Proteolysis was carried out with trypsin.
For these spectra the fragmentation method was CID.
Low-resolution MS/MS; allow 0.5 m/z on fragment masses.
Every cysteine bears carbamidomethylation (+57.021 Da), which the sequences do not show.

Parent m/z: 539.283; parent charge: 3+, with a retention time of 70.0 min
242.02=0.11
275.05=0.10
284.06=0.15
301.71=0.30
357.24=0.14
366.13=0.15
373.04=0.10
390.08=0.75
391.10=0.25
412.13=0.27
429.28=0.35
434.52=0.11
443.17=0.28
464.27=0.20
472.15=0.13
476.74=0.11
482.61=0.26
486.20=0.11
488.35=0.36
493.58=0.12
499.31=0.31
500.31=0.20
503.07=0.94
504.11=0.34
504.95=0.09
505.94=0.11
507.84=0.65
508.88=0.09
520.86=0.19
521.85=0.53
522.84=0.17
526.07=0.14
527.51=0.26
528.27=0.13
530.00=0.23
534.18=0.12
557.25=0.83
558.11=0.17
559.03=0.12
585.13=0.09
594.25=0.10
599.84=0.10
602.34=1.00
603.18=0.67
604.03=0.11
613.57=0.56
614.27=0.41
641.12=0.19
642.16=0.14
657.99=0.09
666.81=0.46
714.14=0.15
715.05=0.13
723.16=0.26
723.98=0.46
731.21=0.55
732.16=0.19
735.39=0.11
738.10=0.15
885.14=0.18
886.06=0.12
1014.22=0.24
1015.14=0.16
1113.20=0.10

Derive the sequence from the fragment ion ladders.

For the precursor at m/z 539.283 in charge state 3+, the neutral mass is 1614.827 Da.

y ions, from the C-terminus, starting at water plus a proton (19.018):
y2 275.05: +256.03 = possibly K/Q + K/Q
y3 390.08: +115.03 = D
y4 503.07: +112.99 = L/I
y5 602.34: +99.27 = V
y6 731.21: +128.87 = E
Mass difference, last y ion to MH+: 884.62 = a stretch that the mass alone does not identify

b series from the N-terminal end, starting value H+ (1.007):
b? 284.06: +283.05 = tentatively P + W, order unknown
b? 412.13: +128.07 = K/Q
b? 526.07: +113.94 = N
b? 641.12: +115.05 = D
b? 738.10: +96.98 = P
b? 885.14: +147.04 = F
b? 1014.22: +129.08 = E

What the steps support is [283.05](K/Q)NDPFEVLD[256.03]; they leave the rest open. Leu and Ile weigh the same, so both are written L.

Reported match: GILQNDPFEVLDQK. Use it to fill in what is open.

GIL accounts for the 283.05 gap (calc. 283.190).
QK accounts for the 256.03 gap (calc. 256.154).
Total: 1614.825 Da calculated, 1614.827 Da from the precursor.

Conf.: 99%
Explained peaks: 275.05 y2, 390.08 y3, 503.07 y4, 602.34 y5, 301.71 y5^2, 731.21 y6, 366.13 y6^2, 488.35 y8^2, 666.81 y11^2, 723.16 y12^2, 284.06 b3, 412.13 b4, 526.07 b5, 641.12 b6, 738.10 b7, 885.14 b8, 443.17 b8^2, 1014.22 b9, 507.84 b9^2, 557.25 b10^2, 613.57 b11^2, 735.39 b13^2, 373.04 y3-17, 486.20 y4-17, 585.13 y5-17, 714.14 y6-17 or y12-18^2, 391.10 y3 iso1, 504.11 y4 iso1, 732.16 y6 iso1, 886.06 b8 iso1, 1015.14 b9 iso1